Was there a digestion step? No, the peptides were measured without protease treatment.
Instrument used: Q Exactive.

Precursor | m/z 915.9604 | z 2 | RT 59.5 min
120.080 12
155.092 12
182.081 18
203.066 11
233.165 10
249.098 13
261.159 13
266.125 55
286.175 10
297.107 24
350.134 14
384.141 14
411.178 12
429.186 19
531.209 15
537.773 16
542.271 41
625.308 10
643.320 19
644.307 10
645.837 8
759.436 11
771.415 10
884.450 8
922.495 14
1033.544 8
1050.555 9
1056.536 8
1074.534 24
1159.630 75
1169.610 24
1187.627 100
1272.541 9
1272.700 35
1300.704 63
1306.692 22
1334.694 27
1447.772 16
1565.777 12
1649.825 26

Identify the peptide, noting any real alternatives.
1. HQYITKMTAIIFSDY: 99%

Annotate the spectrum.
120.080 immonium F | 182.081 y1 | 203.066 SD internal | 233.165 IF-CO internal | 249.098 b2-NH3 | 261.159 IF internal | 266.125 b2 | 286.175 TAI internal | 297.107 y2 | 350.134 FSD internal | 384.141 y3 | 411.178 b3-H2O | 429.186 b3 | 531.209 y4 | 537.773 b9++ | 542.271 b4 | 625.308 b5-H2O | 643.320 b5 | 771.415 b6 | 884.450 b7-H2O | 1056.536 b9-H2O | 1074.534 b9 | 1159.630 a10 | 1169.610 b10-H2O | 1187.627 b10 | 1300.704 b11 | 1447.772 b12 | 1565.777 y13 | 1649.825 b14

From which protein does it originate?
Golgi apparatus protein 1 (GLG1, Q92896), residues 217 to 231.